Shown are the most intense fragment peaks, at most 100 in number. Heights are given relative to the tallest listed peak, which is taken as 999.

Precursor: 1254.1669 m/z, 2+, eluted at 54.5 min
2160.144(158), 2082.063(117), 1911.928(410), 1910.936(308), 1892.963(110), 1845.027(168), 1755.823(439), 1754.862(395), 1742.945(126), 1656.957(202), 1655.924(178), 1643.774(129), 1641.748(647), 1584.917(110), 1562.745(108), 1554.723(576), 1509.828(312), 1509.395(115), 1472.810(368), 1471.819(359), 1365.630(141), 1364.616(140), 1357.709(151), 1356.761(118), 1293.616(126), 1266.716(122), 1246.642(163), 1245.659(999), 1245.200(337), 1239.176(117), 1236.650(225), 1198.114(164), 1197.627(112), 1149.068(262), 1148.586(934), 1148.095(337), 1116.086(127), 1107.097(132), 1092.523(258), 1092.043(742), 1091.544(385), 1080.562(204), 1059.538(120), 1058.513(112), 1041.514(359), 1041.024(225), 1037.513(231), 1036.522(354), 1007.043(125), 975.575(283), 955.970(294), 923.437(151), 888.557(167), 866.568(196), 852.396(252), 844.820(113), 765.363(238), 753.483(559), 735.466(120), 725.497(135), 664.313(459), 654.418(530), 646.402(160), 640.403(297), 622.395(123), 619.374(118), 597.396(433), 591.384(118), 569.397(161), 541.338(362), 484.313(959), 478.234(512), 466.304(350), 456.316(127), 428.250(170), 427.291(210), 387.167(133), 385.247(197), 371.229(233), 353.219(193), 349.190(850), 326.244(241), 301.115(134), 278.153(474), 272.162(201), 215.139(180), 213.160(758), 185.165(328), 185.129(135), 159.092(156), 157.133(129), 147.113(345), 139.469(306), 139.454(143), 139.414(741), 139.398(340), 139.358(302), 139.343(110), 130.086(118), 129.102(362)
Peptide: IVITGIGVISPLGNDLASTWEAMK + a sodium ion in place of a proton (+21.982 Da) (site open)
Probability: 0.90
Source protein: 3-oxoacyl-[acyl-carrier-protein] synthase 2 (Amuc_1327, B2UKM8)
Position in protein: 6-29
Precursor neutral mass: 2506.319 Da
Fragment ions: y1-H2O at 129.102; y1-NH3 at 130.086; y1 at 147.113; int LA-CO at 157.133; immonium W at 159.092; int LA at 185.129; a2 at 185.165; b2 at 213.160; int IT at 215.139; int ITG at 272.162; y2 at 278.153; b3 at 326.244; y3 at 349.190; int VITG at 371.229; int ITGI at 385.247; int WEA at 387.167; b4 at 427.291; a5 at 456.316; b5-H2O at 466.304; y4 at 478.234; b5 at 484.313; b6 at 597.396; b7 at 654.418; y5 at 664.313; a8 at 725.497; b8-H2O at 735.466; b8 at 753.483; y6 at 765.363; y7 at 852.396; b9 at 866.568; y8 at 923.437; y18++ at 955.970; y9 at 1036.522; y20++ at 1041.024; y21++ at 1091.544; y21++ 13C at 1092.043; y22++ at 1148.095; y23++ at 1197.627; precursor-NH3++ at 1245.659; b15 at 1471.819; b15 13C at 1472.810; y14 at 1554.723; b16 at 1584.917; y15 at 1641.748; b17 at 1655.924; b18 at 1742.945; y16 at 1754.862; y18 at 1910.936; y18 13C at 1911.928

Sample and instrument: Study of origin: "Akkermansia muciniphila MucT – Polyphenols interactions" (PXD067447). Species: Akkermansia muciniphila ATCC BAA-835. Recorded for this sample: strain: MucT (ATCC BAA-835); material: cells; medium: basal medium; treatment: vehicle control; time: 21 h. Protease used: trypsin. Precursors were fragmented using HCD; instrument: Orbitrap Exploris 480.